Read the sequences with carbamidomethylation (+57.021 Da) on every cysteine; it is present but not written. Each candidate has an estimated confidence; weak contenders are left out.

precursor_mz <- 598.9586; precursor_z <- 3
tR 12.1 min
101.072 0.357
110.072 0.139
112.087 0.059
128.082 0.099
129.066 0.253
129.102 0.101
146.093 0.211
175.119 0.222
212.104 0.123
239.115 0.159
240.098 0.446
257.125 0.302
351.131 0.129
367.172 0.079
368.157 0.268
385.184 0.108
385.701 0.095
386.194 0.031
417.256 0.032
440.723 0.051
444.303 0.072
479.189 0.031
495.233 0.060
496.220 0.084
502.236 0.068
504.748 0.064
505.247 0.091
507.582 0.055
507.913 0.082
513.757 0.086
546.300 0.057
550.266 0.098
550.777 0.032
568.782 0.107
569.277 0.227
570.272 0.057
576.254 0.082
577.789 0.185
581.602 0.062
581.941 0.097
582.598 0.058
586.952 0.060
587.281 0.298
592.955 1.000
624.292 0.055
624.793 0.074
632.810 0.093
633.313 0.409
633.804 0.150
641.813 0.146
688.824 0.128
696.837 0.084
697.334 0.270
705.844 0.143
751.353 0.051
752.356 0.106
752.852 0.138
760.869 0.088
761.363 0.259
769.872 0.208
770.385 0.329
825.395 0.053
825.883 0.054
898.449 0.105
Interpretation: QQQQQQQQHSENKR - 0.99
PTMs: none
Calculated monoisotopic mass: 1793.8517 Da
Explained intensity: 70%
From protein: ATP-dependent RNA helicase DHX29 (DHX29, Q7Z478)
Position in protein: 501-514
Neutral mass: 1793.854 Da
Identified fragments: 592.96 (precursor-H2O+++), 240.10 (b2-NH3), 633.31 (y10-NH3++), 101.07 (a1), 770.39 (y6), 257.13 (b2), 697.33 (y11-NH3++), 368.16 (b3-NH3), 761.36 (y12-NH3++), 569.28 (y9-NH3++), 175.12 (y1), 769.87 (y12++), 577.79 (y9++), 239.12 (b2-H2O), 641.81 (y10++), 705.84 (y11++), 110.07 (Imm-H), 385.18 (b3), 568.78 (y9-H2O++), 898.45 (y7), 385.70 (y6++), 632.81 (y10-H2O++), 505.25 (y8-NH3++), 760.87 (y12-H2O++), 513.76 (y8++), 496.22 (b4-NH3), 696.84 (y11-H2O++), 367.17 (b3-H2O), 504.75 (y8-H2O++), 495.23 (b4-H2O), 112.09 (Imm-R-NH3), 546.30 (y4), 825.40 (y13-NH3++), 751.35 (b6-H2O), 440.72 (y7-H2O++), 417.26 (y3)

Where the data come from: The sample derives from Homo sapiens. Conditions of this sample: material: cell line; strain: TOV112D. Proteins were subjected to digestion with trypsin. Fragmentation method: HCD.